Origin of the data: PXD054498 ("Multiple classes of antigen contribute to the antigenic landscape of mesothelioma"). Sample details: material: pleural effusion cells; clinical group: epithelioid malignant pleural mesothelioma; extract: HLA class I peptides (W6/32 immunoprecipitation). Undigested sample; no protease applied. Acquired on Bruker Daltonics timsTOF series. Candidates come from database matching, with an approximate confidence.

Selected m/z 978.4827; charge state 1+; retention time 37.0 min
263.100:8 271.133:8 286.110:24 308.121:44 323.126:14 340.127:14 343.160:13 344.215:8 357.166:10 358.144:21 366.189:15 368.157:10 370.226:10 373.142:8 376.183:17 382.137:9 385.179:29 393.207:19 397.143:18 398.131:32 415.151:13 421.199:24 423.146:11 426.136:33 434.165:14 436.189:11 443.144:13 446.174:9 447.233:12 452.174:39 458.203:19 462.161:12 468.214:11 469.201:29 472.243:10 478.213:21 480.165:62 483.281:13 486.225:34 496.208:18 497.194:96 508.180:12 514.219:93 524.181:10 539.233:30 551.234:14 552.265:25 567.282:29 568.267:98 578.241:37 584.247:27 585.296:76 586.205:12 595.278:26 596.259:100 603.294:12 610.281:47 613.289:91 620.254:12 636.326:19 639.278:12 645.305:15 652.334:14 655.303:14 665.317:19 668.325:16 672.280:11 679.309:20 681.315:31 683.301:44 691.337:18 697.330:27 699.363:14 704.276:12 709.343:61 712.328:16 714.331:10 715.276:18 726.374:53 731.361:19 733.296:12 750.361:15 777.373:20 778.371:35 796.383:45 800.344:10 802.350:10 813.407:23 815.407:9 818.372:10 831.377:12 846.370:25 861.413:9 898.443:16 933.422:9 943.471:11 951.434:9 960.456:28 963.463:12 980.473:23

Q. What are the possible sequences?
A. VENNGVLSF
Certainty: 99%

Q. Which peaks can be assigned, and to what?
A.
b6-NH3	596.259
b5-NH3	497.194
b5	514.219
b6	613.289
a6	585.296
b7-NH3	709.343
b7	726.374
b8-NH3	796.383
a5	486.225
internal NNGV	385.179
precursor-H2O	960.456
b6-H2O	595.278
internal NNG	286.110
b8	813.407
y6	636.326
b5-H2O	496.208
y3	366.189
y7	750.361
internal ENNG	415.151
b3	343.160
y8-H2O	861.413
internal NGV	271.133

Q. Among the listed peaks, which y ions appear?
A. y3, y6 and y7.